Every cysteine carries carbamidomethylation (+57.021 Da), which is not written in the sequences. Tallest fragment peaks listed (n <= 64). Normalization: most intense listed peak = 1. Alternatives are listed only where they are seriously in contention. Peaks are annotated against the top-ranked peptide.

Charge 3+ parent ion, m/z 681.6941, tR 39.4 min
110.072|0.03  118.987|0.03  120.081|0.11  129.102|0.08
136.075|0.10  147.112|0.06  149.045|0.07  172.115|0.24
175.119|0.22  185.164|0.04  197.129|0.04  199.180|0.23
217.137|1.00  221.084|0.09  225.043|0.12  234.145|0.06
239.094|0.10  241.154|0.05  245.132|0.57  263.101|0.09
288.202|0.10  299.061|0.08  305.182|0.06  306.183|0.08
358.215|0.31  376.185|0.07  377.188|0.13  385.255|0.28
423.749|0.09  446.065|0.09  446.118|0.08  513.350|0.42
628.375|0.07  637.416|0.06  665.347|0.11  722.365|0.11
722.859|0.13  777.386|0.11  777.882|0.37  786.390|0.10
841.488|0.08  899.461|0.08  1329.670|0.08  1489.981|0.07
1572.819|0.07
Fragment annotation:
175.119  y1
217.137  a2
245.132  b2
288.202  y2
358.215  b3
385.255  y3
513.350  y4
628.375  y5
722.365  y13++
777.386  y14-H2O++
777.882  y14-NH3++
786.390  y14++
841.488  y7
Candidates, best first: {"MILIQDGSQNTNVDKPLR isolated at M+1": "fairly high, 90%"}
Mods: none; Calculated mass: 2041.0626 Da; Intensity explained: 57%; Cleavages seen: 10 of 17; Protein's organism: Homo sapiens; Measured neutral mass: 2042.060 Da (M+1 peak); Residues whose order the peaks leave open: M1-I2, D6-T11, N12-V13

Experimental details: Biological source: Homo sapiens. Enzyme: trypsin. These are HCD spectra.